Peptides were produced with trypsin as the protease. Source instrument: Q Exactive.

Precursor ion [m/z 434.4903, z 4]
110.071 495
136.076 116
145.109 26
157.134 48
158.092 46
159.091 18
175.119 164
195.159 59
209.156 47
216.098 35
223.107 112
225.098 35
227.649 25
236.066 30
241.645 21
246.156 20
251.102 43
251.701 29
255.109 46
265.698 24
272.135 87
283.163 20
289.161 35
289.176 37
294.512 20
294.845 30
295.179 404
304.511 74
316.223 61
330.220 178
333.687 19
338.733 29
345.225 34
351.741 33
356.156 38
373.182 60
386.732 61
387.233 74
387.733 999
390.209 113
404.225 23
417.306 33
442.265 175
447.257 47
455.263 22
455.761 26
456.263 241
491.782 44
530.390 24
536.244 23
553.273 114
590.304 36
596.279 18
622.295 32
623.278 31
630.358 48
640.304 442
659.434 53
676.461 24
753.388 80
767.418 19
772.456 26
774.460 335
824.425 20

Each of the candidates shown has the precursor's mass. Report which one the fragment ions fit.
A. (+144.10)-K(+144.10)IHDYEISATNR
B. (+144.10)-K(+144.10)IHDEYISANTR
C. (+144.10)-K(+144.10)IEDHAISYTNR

C, (+144.10)-K(+144.10)IEDHAISYTNR. Series b and y, matched ions: 7 for A, 9 for B and 18 for C.

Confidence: 99%
Labelled peaks: 387.73 b4++ | 110.07 imm(H) | 640.30 y5 | 774.46 b4 | 456.26 b5++ | 330.22 b3++ | 175.12 y1 | 136.08 imm(Y) | 553.27 y4 | 390.21 y3 | 223.11 int SY-CO | 272.14 y2-NH3 | 753.39 y6 | 304.51 b5+++ | 373.18 y3-NH3 | 659.43 b3 | 209.16 b1++ | 447.26 b5-H2O++ | 158.09 y1-NH3 | 491.78 b6++ | 251.10 int SY | 216.10 int TN | 289.16 y2 | 417.31 b1 | 622.30 y5-H2O | 623.28 y5-NH3 | 145.11 whole tag | 530.39 b2 | 265.70 b2++ | 536.24 y4-NH3 | 824.43 y7